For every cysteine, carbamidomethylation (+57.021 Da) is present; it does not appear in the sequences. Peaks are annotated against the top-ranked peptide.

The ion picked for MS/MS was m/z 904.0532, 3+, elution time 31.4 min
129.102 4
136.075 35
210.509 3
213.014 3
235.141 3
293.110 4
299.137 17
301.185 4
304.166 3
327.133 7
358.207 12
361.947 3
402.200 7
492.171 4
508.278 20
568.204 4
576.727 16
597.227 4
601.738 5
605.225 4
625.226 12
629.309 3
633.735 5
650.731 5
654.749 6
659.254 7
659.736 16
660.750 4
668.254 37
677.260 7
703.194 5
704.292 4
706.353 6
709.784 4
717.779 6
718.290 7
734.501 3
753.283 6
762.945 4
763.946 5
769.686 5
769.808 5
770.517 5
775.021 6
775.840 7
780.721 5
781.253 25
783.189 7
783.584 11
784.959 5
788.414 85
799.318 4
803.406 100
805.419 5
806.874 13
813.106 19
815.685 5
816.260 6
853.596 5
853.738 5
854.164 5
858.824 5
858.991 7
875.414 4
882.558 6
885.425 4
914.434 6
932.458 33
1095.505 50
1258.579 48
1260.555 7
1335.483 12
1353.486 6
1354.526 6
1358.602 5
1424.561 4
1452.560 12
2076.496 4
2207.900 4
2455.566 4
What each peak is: y3 +GPK at 301.185, y4 +G at 358.207, y7 +NSF at 706.353, y8 +P at 803.406, y8++ at 402.200, y9 +E at 932.458, y10 +Y at 1095.505, y11 +Y at 1258.579, b10++ at 576.727, b11++ +G at 605.225, b12++ +G at 633.735, b13 +S at 1353.486, b13++ at 677.260, b14 +V at 1452.560, y1-H2O at 129.102, y9-H2O at 914.434, y23-H2O++ at 1260.555, b10-NH3++ at 568.204, b12-NH3++ at 625.226, b13-H2O at 1335.483, b13-H2O++ at 668.254, b14-H2O++ at 717.779, b14-NH3++ at 718.290, b15-H2O++ at 799.318, YE internal at 293.110, YY-CO internal at 299.137, YY internal at 327.133, FDDN internal at 492.171, imm. Y at 136.075
Call: DGQM(ox)RFDDNGGGSVYYEPNSFGGPK
Probability: 90%
Alternative assignments: -
Modified residues: oxidation on M4; Formula: C116H164N32O42S; Monoisotopic mass: 2709.1402 Da; Backbone bonds with an ion: 11 of 24; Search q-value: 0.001; Protein match: Vegetative catalase (katA, P26901); Taxon: Bacillus subtilis; Residues whose order the peaks leave open: D1-G10, N19-F21, G23-K25

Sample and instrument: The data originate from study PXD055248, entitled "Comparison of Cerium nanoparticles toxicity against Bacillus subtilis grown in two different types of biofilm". Species sampled: Bacillus subtilis. Protease used: trypsin. What were the spectra measured on? Q Exactive.